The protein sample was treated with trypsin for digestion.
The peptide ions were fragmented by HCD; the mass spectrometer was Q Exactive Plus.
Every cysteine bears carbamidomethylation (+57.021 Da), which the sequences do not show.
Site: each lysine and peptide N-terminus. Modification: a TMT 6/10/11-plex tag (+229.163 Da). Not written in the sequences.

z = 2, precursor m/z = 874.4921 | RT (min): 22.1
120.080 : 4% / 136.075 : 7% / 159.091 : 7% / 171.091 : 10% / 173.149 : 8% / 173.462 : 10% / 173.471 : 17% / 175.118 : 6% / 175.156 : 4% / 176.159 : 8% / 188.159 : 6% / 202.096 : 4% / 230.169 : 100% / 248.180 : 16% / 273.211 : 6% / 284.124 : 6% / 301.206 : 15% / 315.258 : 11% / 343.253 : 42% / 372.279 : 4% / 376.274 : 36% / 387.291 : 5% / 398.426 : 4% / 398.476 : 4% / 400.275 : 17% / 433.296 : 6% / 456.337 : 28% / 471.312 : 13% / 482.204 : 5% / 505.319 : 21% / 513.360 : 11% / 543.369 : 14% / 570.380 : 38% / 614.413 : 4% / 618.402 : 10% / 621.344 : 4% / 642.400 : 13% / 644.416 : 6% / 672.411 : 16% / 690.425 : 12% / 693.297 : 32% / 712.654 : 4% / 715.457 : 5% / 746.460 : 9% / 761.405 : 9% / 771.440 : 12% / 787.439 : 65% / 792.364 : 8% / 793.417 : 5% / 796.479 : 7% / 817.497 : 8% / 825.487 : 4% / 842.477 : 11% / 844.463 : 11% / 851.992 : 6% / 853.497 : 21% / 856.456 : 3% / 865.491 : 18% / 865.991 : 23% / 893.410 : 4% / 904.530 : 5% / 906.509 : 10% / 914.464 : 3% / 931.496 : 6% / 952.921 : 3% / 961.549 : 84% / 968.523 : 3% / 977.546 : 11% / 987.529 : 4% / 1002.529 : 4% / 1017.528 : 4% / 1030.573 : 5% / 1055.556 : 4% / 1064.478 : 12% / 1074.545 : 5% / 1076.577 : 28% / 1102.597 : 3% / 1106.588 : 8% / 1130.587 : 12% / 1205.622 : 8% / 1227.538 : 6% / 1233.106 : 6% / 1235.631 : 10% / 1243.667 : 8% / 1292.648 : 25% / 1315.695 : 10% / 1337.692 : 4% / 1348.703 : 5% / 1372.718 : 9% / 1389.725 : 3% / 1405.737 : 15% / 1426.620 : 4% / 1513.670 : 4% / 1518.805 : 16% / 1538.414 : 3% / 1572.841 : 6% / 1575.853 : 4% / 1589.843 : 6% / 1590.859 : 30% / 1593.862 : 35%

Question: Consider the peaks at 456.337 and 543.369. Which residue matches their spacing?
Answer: Observed 87.032, residue mass 87.032, matched to serine (S).

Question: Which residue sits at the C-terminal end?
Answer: It is lysine (K).

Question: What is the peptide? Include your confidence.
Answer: LLSEN(deam)GSAQLEK (very high, 99%)

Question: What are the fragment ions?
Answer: 230.169 whole tag; 315.258 a1; 343.253 b1; 376.274 y1; 456.337 b2; 505.319 y2; 543.369 b3; 618.402 y3; 644.416 a4; 672.411 b4; 746.460 y4; 787.439 b5; 817.497 y5; 844.463 b6; 865.491 precursor-H2O++; 865.991 precursor-H2O++ M+1; 904.530 y6; 914.464 b7-NH3; 931.496 b7; 961.549 y7; 1002.529 b8; 1076.577 y8; 1102.597 a9; 1130.587 b9; 1205.622 y9; 1243.667 b10; 1292.648 y10; 1372.718 b11; 1405.737 y11

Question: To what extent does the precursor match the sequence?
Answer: Referenced to the computed m/z of 874.4957, the error is -4.2 ppm.

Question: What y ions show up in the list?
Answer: y1, y2, y3, y4, y5, y6, y7, y8, y9, y10 and y11.